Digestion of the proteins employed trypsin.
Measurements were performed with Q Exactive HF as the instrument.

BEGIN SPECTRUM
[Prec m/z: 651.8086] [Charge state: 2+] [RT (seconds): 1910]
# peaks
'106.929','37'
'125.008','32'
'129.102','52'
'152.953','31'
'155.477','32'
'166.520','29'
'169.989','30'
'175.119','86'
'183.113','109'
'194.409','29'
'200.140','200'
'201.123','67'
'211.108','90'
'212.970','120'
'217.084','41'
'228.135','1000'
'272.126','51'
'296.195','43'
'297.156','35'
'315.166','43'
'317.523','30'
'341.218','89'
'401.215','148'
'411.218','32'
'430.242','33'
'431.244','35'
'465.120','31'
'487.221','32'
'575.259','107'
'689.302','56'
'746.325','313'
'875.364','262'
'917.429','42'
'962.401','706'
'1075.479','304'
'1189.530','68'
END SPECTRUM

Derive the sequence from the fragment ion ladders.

At charge 2+, a precursor m/z of 651.8086 gives a neutral mass of 1301.603 Da.

The y series is read from the C-terminus and starts from water plus a proton (19.018):
y1 175.119: +156.101 = R
y3 401.215: +226.096 = possibly E + P
y4 575.259: +174.044 = C(+71.04)
y5 689.302: +114.043 = N
y6 746.325: +57.023 = G
y7 875.364: +129.039 = E
y8 962.401: +87.037 = S
y9 1075.479: +113.078 = L/I
y10 1189.530: +114.051 = N
From the last y ion to the intact peptide (MH+): 113.08 = L/I

Series: b; read from: N-terminus; start: a proton (1.007):
b2 228.135: +227.128 = possibly A + R, or L/I + N, or Q + V
b3 341.218: +113.083 = L/I

That gives LNLSEGNC(+71.04)<gap 226.096>R; these steps do not settle the rest. Each L may be isoleucine.

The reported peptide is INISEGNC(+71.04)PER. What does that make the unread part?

The gap of 226.096 is PE, calculated 226.095.
Total: 1301.603 Da calculated, 1301.603 Da from the precursor.

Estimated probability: 99%
Ion assignments:
| m/z | ion |
|---|---|
| 175.119 | y1 |
| 183.113 | internal-IS-18 |
| 200.140 | a2 |
| 201.123 | internal-IS |
| 211.108 | b2-17 |
| 217.084 | internal-SE |
| 228.135 | b2 |
| 297.156 | internal-NIS-18 |
| 315.166 | internal-NIS |
| 341.218 | b3 |
| 401.215 | y3 |
| 575.259 | y4 |
| 689.302 | y5 |
| 746.325 | y6 |
| 875.364 | y7 |
| 962.401 | y8 |
| 1075.479 | y9 |
| 1189.530 | y10 |